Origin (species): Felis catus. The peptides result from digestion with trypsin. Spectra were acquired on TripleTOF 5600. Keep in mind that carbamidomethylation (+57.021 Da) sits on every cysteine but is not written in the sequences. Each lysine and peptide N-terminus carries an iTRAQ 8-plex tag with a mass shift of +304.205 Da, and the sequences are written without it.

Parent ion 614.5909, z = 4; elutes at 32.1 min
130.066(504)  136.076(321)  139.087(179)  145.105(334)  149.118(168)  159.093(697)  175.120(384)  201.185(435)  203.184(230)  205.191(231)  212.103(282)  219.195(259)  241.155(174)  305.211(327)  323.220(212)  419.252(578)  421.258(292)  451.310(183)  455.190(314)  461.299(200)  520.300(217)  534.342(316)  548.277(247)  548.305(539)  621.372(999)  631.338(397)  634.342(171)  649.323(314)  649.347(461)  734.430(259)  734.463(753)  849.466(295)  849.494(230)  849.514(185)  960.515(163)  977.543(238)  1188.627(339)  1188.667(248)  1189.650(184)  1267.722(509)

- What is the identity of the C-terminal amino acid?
  That is arginine (R).

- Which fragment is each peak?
  175.120 = y1, 421.258 = y3, 534.342 = y4, 621.372 = y5, 734.463 = y6, 849.494 = y7, 977.543 = y8, 1188.627 = y10, 419.252 = b1, 548.305 = b2, 649.347 = b3, 1267.722 = b5, 960.515 = y8-NH3, 631.338 = b3-H2O, 520.300 = a2, 212.103 = PN internal, 455.190 = PNQD internal, 159.093 = imm W

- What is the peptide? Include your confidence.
  1. NETWKPNQDLSLFVR - 0.99

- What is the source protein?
  SAM domain-containing protein (SAMD9L, A0ABI7WMZ1), residues 329 to 343.

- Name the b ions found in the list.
  b1, b2, b3 and b5.